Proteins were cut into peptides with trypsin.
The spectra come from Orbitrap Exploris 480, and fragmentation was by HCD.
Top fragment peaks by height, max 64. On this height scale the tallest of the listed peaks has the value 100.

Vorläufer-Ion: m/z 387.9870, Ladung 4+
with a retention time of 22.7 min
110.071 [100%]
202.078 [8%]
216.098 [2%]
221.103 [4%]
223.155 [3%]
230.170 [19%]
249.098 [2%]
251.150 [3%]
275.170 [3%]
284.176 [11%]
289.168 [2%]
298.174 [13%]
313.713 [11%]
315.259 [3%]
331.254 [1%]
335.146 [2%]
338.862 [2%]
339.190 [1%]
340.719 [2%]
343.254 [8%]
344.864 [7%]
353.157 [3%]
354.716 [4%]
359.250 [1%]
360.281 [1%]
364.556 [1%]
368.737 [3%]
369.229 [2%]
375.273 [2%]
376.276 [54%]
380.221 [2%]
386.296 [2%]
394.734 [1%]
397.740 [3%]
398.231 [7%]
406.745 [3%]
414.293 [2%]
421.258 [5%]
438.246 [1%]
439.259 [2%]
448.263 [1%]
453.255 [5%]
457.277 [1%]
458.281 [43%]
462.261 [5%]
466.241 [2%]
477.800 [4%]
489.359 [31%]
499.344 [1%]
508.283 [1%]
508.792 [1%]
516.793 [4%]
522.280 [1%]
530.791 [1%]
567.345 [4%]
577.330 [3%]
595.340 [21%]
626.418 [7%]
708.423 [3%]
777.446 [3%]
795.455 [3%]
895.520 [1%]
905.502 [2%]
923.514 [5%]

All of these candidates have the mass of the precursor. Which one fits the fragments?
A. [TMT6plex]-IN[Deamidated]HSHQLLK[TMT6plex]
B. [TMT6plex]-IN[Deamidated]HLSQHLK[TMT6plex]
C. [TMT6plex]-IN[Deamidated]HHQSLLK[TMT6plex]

Choice B, [TMT6plex]-IN[Deamidated]HLSQHLK[TMT6plex]. Matches (b and y ions) = 9 for A, 18 for B and 9 for C.

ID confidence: 99%
Fragment ions:
376.276  y1
489.359  y2
626.418  y3
313.713  y3^2
421.258  y5^2
477.800  y6^2
364.556  y7^3
343.254  b1
458.281  b2
595.340  b3
298.174  b3^2
708.423  b4
354.716  b4^2
795.455  b5
398.231  b5^2
923.514  b6
462.261  b6^2
530.791  b7^2
359.250  y1-NH3
369.229  y4-NH3^2
577.330  b3-H2O
289.168  b3-H2O^2
777.446  b5-H2O
905.502  b6-H2O
453.255  b6-H2O^2
522.280  b7-NH3^2
315.259  a1
567.345  a3
895.520  a6
216.098  int. SQ
223.155  int. HL-CO
251.150  int. HL
335.146  int. SQH-H2O
353.157  int. SQH
466.241  int. HLSQ
110.071  imm H
230.170  whole tag